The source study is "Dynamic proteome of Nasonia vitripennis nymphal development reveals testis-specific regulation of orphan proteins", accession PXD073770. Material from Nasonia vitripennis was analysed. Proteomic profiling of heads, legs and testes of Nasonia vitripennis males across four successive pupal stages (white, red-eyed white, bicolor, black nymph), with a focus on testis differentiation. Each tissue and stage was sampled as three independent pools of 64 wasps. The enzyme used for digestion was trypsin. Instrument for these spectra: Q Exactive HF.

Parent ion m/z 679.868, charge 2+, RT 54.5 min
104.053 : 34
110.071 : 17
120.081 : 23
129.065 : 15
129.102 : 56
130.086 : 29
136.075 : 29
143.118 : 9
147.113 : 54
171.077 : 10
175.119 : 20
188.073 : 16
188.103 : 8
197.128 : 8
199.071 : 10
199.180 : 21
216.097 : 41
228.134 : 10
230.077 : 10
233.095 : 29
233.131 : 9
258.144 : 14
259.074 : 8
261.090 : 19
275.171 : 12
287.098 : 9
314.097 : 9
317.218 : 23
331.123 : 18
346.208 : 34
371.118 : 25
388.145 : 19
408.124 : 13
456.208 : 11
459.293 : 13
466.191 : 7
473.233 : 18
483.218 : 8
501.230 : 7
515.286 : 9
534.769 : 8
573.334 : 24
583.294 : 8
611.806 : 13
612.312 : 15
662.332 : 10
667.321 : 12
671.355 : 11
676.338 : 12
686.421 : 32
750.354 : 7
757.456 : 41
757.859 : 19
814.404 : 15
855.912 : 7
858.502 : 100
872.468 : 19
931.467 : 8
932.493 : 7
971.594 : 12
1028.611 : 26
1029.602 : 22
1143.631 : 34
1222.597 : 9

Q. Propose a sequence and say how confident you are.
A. TNDGLTALNIAQK, near certain, 99%

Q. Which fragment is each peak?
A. y1 (147.113), y2 (275.171), y3 (346.208), y4 (459.293), y5 (573.334), y6 (686.421), y7 (757.456), y8 (858.502), y9 (971.594), y10 (1028.611), y11 (1143.631), b2 (216.097), b3 (331.123), b4 (388.145), b5 (501.230), y1-H2O (129.102), y1-NH3 (130.086), y2-NH3 (258.144), b2-NH3 (199.071), b3-NH3 (314.097), b4-NH3 (371.118), b5-H2O (483.218), a2 (188.103), a5 (473.233), prec-NH3 2+ (671.355), internal LN (228.134), internal ND (230.077), internal NDG (287.098)

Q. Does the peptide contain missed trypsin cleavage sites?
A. No.